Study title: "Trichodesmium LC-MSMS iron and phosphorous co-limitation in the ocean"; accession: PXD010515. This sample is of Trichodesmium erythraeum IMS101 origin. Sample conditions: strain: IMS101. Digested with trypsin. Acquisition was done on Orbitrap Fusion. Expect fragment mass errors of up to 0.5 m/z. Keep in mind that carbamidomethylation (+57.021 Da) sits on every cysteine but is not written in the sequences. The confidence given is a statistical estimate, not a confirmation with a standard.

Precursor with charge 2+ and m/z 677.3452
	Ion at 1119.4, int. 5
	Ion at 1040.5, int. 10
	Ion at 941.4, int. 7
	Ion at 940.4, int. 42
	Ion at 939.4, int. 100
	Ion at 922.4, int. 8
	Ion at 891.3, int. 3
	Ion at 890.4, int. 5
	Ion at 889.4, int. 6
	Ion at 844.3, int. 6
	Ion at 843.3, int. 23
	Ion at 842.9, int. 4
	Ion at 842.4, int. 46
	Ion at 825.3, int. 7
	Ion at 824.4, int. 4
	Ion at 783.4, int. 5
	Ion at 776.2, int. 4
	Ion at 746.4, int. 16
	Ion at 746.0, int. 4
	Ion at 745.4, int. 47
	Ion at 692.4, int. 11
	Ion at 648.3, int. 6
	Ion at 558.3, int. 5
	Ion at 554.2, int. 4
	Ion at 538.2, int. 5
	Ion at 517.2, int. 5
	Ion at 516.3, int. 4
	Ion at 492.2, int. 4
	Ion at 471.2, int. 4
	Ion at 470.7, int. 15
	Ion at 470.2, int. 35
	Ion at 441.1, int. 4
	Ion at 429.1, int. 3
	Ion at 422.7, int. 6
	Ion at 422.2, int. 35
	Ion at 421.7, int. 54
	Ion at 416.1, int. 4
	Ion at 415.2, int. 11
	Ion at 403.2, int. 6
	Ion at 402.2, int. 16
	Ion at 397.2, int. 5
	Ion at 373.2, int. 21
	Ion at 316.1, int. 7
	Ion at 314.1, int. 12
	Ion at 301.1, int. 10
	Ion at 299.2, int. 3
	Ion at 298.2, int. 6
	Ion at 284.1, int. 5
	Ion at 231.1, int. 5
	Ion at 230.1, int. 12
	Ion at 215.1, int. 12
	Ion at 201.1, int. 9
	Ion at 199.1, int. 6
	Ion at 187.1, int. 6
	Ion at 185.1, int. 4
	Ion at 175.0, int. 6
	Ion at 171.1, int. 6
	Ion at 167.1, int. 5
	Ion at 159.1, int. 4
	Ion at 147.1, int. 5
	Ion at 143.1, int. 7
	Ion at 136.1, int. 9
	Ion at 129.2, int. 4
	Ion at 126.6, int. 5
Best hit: VDVTPPPMDINR
Reliability: very strong, 99%
Chemical formula: C58H96N16O19S
Share of listed intensity explained: 61%
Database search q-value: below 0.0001
Protein: LamG-like jellyroll fold domain-containing protein (Tery_2255, Q112U0)
Organism: Trichodesmium erythraeum
Measured neutral mass: 1352.676 Da
Order not shown by the fragments: V1-D2, I10-N11
Ions assigned: 939.4 (y8), 421.7 (y7++), 745.4 (y6), 842.4 (y7), 940.4 (y8 isotope), 470.2 (y8++), 373.2 (y6++), 402.2 (y3), 215.1 (b2), 314.1 (b3), 415.2 (b4), 1040.5 (y9), 922.4 (y8-NH3), 825.3 (y7-NH3), 648.3 (y5), 187.1 (a2), 403.2 (y3 isotope), 175.0 (y1), 397.2 (b4-H2O), 517.2 (y4), 824.4 (y7-H2O), 416.1 (b4 isotope)